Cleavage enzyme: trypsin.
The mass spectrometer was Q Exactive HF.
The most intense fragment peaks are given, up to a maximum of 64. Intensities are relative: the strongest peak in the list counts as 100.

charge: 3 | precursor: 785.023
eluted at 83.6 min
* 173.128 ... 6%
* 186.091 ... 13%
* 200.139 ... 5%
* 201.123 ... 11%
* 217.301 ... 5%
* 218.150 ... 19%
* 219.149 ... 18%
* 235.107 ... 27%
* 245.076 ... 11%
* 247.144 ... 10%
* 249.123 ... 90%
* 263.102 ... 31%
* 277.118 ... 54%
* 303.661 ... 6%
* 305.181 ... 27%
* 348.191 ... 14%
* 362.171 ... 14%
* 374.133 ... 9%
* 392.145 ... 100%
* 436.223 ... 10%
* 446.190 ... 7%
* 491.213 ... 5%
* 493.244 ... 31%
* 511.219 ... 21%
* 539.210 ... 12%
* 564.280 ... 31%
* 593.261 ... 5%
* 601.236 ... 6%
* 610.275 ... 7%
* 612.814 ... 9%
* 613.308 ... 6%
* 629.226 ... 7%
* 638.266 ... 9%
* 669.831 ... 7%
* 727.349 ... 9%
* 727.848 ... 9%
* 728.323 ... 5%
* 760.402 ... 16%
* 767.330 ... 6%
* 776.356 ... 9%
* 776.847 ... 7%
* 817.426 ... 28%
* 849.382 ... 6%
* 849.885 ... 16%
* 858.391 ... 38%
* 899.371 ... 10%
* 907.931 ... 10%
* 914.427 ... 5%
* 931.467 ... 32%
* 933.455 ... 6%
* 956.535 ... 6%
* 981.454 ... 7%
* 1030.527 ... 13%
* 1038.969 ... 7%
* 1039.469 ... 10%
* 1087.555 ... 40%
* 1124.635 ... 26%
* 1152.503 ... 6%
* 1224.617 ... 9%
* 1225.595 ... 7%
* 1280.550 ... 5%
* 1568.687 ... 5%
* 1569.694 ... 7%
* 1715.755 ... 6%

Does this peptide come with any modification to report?
Yes, the peptide bears deamidation on N7.

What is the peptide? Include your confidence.
FEDFVFN[+0.9840]DNHGVNGPVAGMSAK
Chance of being right: 95%

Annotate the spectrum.
200.139: y2-H2O
201.123: y2-NH3
218.150: y2
219.149: FV-CO internal
235.107: DF-CO internal
245.076: ED internal
247.144: FV internal
249.123: a2
263.102: DF internal
277.118: b2
305.181: y3
362.171: DFV internal
374.133: b3-H2O
392.145: b3
436.223: y4
491.213: EDFV internal
493.244: y5
511.219: a4
539.210: b4
564.280: y6
612.814: y13++
669.831: y14++
727.349: y15++
727.848: y15++ 13C
760.402: y8
767.330: b6-H2O
776.356: y16-NH3++
817.426: y9
849.382: y17-H2O++
849.885: y17-NH3++
858.391: y17++
907.931: y18++
914.427: y10-NH3
931.467: y10
981.454: y19++
1030.527: y11
1038.969: y20++
1039.469: y20++ 13C
1087.555: y12
1224.617: y13
1568.687: y16
1569.694: y16 13C
1715.755: y17